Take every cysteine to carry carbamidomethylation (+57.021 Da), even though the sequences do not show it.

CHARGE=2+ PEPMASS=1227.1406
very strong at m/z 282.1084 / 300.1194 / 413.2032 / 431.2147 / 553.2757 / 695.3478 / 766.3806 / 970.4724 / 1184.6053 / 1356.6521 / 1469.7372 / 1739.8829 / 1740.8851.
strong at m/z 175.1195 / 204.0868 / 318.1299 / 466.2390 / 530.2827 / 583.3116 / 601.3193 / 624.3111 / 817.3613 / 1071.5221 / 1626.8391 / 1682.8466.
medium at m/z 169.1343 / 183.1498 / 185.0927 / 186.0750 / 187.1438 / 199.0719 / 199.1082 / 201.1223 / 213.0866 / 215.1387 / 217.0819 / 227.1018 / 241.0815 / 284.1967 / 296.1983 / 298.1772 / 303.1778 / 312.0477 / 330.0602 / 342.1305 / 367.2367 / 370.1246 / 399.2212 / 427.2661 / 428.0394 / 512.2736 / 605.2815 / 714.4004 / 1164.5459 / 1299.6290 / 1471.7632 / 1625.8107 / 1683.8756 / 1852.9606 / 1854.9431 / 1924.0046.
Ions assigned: 175.12 [y1 +R] | 303.18 [y2 +Q] | 466.24 [y3 +Y] | 553.28 [y4 +S] | 624.31 [y5 +A] | 695.35 [y6 +A] | 766.38 [y7 +A] | 970.47 [y9 +GF] | 1071.52 [y10 +T] | 1184.61 [y11 +L] | 1299.63 [y12 +D] | 1356.65 [y13 +G] | 1469.74 [y14 +I] | 1625.81 [y16 +GV] | 1682.85 [y17 +G] | 1739.88 [y18 +G] | 1852.96 [y19 +L] | 1924.00 [y20 +A] | 217.08 [b2 +DT] | 318.13 [b3 +T] | 431.21 [b4 +L] | 530.28 [b5 +V] | 601.32 [b6 +A] | 714.40 [b7 +L] | 199.07 [b2-H2O] | 300.12 [b3-H2O] | 413.20 [b4-H2O] | 512.27 [b5-H2O] | 583.31 [b6-H2O] | 187.14 [internal TL-CO] | 215.14 [internal TL] | 284.20 [internal LVA] | 399.22 [internal IGDL] | 1740.89 [y18 13C]
Likeliest peptide: DTTLVALGGGVIGDLTGFAAASYQR
Conf.: 0.99
PTMs: none
Molecular formula: C108H173N29O36
Calculated monoisotopic mass: 2452.2598 Da
Precursor mass error: +2.8 ppm
Share of listed intensity explained: 76%
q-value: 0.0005
From protein: 3-dehydroquinate synthase (aroB, A6TF13)

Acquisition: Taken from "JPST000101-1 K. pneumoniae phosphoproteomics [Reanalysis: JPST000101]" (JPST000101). Sample organism: Klebsiella pneumoniae. The sample: extract: phosphopeptide enrichment. The enzyme used for digestion was trypsin. The instrument in this experiment was TripleTOF 5600.